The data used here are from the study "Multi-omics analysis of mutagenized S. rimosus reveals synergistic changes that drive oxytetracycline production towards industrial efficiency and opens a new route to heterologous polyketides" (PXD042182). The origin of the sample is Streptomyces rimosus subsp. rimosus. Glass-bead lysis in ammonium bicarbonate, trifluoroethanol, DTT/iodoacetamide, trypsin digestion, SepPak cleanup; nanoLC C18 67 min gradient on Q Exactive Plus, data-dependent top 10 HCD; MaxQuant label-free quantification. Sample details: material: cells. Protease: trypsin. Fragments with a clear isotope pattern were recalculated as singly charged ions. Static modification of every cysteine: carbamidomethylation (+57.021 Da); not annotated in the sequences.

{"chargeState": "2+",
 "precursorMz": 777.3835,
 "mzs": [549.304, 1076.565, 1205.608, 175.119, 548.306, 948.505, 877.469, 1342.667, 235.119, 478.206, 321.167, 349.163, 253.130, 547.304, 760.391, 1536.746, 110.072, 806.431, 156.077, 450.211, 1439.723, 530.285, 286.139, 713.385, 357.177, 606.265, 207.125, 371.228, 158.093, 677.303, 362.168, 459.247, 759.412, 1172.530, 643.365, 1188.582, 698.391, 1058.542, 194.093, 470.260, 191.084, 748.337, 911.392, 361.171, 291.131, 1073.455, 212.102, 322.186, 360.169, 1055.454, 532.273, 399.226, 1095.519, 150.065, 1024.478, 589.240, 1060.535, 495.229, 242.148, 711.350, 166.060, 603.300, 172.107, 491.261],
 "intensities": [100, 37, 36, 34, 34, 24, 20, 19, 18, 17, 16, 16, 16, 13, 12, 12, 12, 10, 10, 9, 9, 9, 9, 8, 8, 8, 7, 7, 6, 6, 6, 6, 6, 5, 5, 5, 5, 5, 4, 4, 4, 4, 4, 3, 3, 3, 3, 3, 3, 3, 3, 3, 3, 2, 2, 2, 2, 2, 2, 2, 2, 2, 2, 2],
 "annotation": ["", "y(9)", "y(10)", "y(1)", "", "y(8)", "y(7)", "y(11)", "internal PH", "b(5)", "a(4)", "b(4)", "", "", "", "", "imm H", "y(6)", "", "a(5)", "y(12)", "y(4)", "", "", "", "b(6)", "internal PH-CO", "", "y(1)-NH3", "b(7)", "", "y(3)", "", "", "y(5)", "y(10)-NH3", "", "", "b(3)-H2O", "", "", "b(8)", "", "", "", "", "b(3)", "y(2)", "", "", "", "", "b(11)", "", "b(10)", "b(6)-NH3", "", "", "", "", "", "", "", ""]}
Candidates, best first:
1. GGPHEQAAYLAHFR: confident
PTMs: none; Formula: C70H100N22O19; Calculated monoisotopic mass: 1552.7535 Da; Mass error: -0.7 ppm; Intensity explained: 53%; Backbone bonds with an ion: 12 of 13; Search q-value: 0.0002; From protein: Proline iminopeptidase (pip, A0ABY3Z9L5); Species: Streptomyces rimosus; Precursor neutral mass: 1552.752 Da; Residues the ladder does not order: none